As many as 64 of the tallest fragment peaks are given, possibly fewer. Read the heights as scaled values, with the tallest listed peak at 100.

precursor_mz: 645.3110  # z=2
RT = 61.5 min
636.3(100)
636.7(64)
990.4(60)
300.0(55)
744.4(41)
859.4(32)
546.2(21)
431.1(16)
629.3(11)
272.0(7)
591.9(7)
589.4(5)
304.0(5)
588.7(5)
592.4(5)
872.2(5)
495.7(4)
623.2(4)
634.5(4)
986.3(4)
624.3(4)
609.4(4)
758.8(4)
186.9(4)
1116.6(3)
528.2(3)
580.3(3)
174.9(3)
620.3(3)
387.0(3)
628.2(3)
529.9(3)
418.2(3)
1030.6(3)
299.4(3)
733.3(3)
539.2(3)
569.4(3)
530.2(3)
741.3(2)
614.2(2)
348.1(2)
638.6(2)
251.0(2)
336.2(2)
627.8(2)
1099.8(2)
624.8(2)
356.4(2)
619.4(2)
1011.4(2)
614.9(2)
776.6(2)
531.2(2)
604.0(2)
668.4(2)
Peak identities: 272.0: a2, 300.0: b2, 304.0: y2, 418.2: y3, 431.1: b3, 495.7: y8 2+, 546.2: b4 or y4, 588.7: y9 2+, 629.3: b5-H2O, 636.3: precursor-H2O 2+, 744.4: y6, 859.4: y7, 872.2: b7, 986.3: b8, 990.4: y8
Call: IWMDTPQNER (secure)
Monoisotopic mass: 1288.5870 Da | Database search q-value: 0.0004 | Protein's organism: Desulfococcus multivorans | Observed mass: 1288.607 Da | Order not shown by the fragments: T5-Q7, E9-R10

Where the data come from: Sample source (organism): Desulfococcus multivorans DSM 2059. Recorded for this sample: strain: 1be1 (DSM 2059); material: cells; extract: whole-cell lysate, tryptic digest (soluble proteins, shotgun). Digestion enzyme: trypsin. The mass spectrometer used for acquisition was Bruker Daltonics amaZon series. Fragment tolerance: 0.5 m/z.